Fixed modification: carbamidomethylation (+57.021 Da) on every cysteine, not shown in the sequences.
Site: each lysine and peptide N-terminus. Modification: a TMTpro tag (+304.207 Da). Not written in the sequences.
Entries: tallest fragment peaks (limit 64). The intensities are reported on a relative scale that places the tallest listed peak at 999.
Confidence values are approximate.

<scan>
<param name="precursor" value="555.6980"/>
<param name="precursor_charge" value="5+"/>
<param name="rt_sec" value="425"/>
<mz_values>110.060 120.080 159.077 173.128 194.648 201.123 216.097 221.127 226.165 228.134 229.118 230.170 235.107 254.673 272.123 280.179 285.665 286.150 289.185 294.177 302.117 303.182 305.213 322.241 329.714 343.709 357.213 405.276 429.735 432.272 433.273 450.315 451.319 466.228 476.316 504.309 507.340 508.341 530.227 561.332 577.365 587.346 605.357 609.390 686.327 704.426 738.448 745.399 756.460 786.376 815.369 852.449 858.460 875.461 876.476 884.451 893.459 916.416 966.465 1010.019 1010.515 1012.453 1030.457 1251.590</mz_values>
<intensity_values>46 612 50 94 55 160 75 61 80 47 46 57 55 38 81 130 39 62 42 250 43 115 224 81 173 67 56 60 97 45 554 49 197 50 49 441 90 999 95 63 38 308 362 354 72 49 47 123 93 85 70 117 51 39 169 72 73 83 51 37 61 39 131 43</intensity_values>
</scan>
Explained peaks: [(451.319, "y1"), (226.165, "y1++"), (508.341, "y2"), (254.673, "y2++"), (609.390, "y3"), (756.460, "y4"), (893.459, "y13++"), (433.273, "b1"), (504.309, "b2"), (605.357, "b3"), (704.426, "b4"), (876.476, "b6"), (745.399, "b11++"), (1010.019, "b16++"), (738.448, "y4-H2O"), (884.451, "y13-H2O++"), (587.346, "b3-H2O"), (858.460, "b6-H2O"), (405.276, "a1"), (476.316, "a2"), (577.365, "a3"), (159.077, "TG internal"), (173.128, "TV-CO internal"), (201.123, "TV internal"), (216.097, "NT internal"), (228.134, "IN internal"), (229.118, "DI internal"), (272.123, "VGD internal"), (286.150, "ER internal"), (302.117, "PGM[Oxidation] internal"), (530.227, "PGM[Oxidation]LD internal"), (120.080, "imm. F"), (305.213, "cleaved tag"), (1010.515, "b16++ isotope")]
Candidates:
1. QATVGDINTERPGM[Oxidation]LDFTGK (98%)
Modified residues: oxidation on M14; Molecular formula: C107[13C]14H198N28[15N]4O39S; Theoretical neutral mass: 2773.4566 Da; Precursor mass error: -1.1 ppm; Intensity explained: 71%; Bond coverage: 11 of 19; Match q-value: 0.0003; Protein match: Acyl-CoA-binding protein (DBI, P07108); Taxon: Homo sapiens; Precursor neutral mass: 2773.454 Da; Order taken from the database: G5-D6, N8-R11, P12-D16

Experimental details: The sample was prepared from Homo sapiens. Urea lysis, LysC/trypsin digestion, HLB desalting, TMT labelling with a pooled internal standard per batch, high-pH reversed-phase offline fractionation, nano C18 180-min gradient, data-dependent HCD MS/MS on Orbitrap Astral. Sample conditions: run type: fraction series; material: spinal cord tissue; extract: high-pH reversed-phase peptide fraction; fraction: 87. Enzyme: trypsin. Spectra from Orbitrap Astral, fragmentation method HCD.